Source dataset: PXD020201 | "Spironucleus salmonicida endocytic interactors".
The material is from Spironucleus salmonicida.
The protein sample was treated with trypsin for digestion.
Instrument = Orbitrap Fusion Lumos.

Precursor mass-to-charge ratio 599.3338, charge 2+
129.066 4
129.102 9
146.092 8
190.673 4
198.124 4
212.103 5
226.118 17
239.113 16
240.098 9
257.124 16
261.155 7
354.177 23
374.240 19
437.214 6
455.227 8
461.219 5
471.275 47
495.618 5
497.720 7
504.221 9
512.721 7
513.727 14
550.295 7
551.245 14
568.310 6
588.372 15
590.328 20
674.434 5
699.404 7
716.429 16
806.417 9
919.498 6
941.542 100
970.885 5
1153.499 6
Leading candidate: QQPQQTILNK
Estimated confidence: secure
Elemental formula: C51H88N16O17 | Theoretical neutral mass: 1196.6513 Da | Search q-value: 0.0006 | Taxon: Spironucleus salmonicida | Precursor neutral mass: 1196.653 Da | Order taken from the database: T6-I7, N9-K10
Labelled peaks: 129.102 -> y1-H2O, 198.124 -> int QP-CO, 226.118 -> int QP, 239.113 -> b2-H2O, 240.098 -> b2-NH3, 257.124 -> b2, 261.155 -> y2, 354.177 -> b3, 374.240 -> y3, 455.227 -> int PQQT, 471.275 -> y8²⁺, 568.310 -> int PQQTI, 588.372 -> y5, 590.328 -> p-H2O²⁺, 699.404 -> y6-NH3, 716.429 -> y6, 806.417 -> b7-H2O, 919.498 -> b8-H2O, 941.542 -> y8